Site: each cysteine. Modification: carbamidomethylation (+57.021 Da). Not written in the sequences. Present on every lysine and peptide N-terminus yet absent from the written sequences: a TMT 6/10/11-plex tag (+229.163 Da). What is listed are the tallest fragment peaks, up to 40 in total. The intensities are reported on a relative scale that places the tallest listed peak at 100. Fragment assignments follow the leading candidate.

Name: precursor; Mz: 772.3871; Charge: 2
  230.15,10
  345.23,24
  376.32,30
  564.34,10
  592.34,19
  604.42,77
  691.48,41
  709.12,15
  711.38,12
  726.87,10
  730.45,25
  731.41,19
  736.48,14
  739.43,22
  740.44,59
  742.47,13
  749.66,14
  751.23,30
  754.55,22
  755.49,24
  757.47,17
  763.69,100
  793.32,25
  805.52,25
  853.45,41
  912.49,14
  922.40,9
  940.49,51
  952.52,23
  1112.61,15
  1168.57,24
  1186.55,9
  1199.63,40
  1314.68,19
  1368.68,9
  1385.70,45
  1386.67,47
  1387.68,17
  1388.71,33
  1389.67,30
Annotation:
mz,ion
345.23,b1
376.32,y1
564.34,a3
592.34,b3
604.42,y3
691.48,y4
711.38,a4
739.43,b4
763.69,parent-18(2+)
805.52,y5
853.45,b5
912.49,a6
922.40,b6-18
940.49,b6
952.52,y6
1112.61,y7
1168.57,b8
1199.63,y8
Peptide call: DSCFNSPMK (confidence 99%)
Modified residues: only the fixed ones
Theoretical neutral mass: 1542.7576 Da
Precursor error: +1.3 ppm
Cleavages seen: 7 of 8
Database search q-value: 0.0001
Protein: Interleukin-1 receptor accessory protein (IL1RAP, Q9NPH3)
Observed mass: 1542.760 Da

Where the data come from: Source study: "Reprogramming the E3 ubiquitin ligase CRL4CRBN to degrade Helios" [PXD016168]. The sample was taken from Homo sapiens. Sample details: run type: fraction series; strain: Jurkat; material: cells; health: T-cell acute lymphoblastic leukemia cell line; time: 4 hours; tmt channels: vehicle (DMSO) x3, ALV1 1 µM, ALV2 1 µM; fraction: 8. Proteins were proteolysed with trypsin. The fragmentation method was CID, and the measurements were made on Orbitrap Fusion Lumos. Fragment m/z values are accurate only to about 0.5.